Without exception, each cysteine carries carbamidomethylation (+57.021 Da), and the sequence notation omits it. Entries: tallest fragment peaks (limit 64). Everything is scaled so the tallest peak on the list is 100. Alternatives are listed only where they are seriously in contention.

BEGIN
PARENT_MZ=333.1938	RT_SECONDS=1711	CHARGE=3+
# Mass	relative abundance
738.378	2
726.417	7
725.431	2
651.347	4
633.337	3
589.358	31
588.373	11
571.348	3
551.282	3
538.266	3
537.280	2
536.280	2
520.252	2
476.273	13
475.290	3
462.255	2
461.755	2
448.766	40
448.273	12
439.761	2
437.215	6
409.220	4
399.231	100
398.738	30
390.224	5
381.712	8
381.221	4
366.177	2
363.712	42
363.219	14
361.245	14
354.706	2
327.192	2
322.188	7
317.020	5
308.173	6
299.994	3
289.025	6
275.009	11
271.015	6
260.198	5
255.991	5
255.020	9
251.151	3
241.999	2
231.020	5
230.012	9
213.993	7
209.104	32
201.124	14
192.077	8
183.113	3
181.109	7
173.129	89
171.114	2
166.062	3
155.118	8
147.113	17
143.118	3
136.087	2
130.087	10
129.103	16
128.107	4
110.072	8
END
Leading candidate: TVAHLN[Deamidated]TLK, probability 99%
Theoretical neutral mass: 996.5604 Da
Matched intensity: 71%
Source protein: PiggyBac transposable element-derived protein 1 (PGBD1, Q96JS3)
Location: 307-315
Organism: Homo sapiens
Measured neutral mass: 996.560 Da
Stretches of unproven order: none
Ion assignments: y1 at 147.113; y2 at 260.198; y3 at 361.245; y4 at 476.273; y5 at 589.358; y6 at 726.417; y6^2 at 363.712; y7^2 at 399.231; y8^2 at 448.766; b2 at 201.124; b4 at 409.220; b7 at 738.378; y1-H2O at 129.103; y1-NH3 at 130.087; y5-H2O at 571.348; y6-H2O^2 at 354.706; y7-H2O^2 at 390.224; y8-H2O^2 at 439.761; b2-H2O at 183.113; a2 at 173.129; precursor-H2O^3 at 327.192; internal VA-CO at 143.118; internal VA at 171.114; internal AH-CO at 181.109; internal AH at 209.104; internal HL at 251.151; internal VAH at 308.173; internal AHL at 322.188; internal HLN[Deamidated] at 366.177; internal AHLN[Deamidated] at 437.215; imm(H) at 110.072

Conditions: The sample is from Homo sapiens. The protease here was trypsin. Fragment ions were generated by HCD.